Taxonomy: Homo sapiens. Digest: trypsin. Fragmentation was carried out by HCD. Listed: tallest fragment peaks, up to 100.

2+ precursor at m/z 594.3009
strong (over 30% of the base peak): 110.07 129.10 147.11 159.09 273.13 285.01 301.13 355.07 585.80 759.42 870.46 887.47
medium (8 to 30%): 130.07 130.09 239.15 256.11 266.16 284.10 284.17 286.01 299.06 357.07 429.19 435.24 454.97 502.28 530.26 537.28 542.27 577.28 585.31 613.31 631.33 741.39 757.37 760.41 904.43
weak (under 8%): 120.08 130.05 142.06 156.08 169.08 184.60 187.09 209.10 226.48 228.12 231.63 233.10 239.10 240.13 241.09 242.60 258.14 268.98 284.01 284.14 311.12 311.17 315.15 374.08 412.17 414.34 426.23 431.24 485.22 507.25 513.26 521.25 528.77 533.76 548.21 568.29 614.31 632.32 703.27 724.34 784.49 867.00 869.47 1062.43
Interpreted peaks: 147.11: y1 | 284.17: y2 | 431.24: y3 | 502.28: y4 | 631.33: y5 | 759.42: y6 | 887.47: y7 | 537.28: y8++ | 301.13: b2 | 429.19: b3 | 757.37: b6 | 904.43: b7 | 521.25: b8++ | 129.10: y1-H2O | 130.09: y1-NH3 | 266.16: y2-H2O | 613.31: y5-H2O | 869.47: y7-H2O | 870.46: y7-NH3 | 435.24: y7-H2O++ | 528.77: y8-NH3++ | 284.10: b2-NH3 | 412.17: b3-NH3 | 273.13: a2 | 585.31: precursor-H2O++ | 585.80: precursor-NH3++ | 240.13: int. KE-H2O | 258.14: int. KE | 315.15: int. WQ | 485.22: int. EAFH | 110.07: imm H | 120.08: imm F | 159.09: imm W
Peptide candidates: {"NWQKEAFHK": "99%"}
Chemical formula: C55H78N16O14 | Calculated mass: 1186.5883 Da | Precursor error: -0.9 ppm | Bonds covered: 8 of 8 | Protein: Protein kinase C and casein kinase substrate in neurons protein 2 (PACSIN2, Q9UNF0) | Protein positions: 114-122 | Observed mass: 1186.587 Da | Order not fixed by the main ion series: none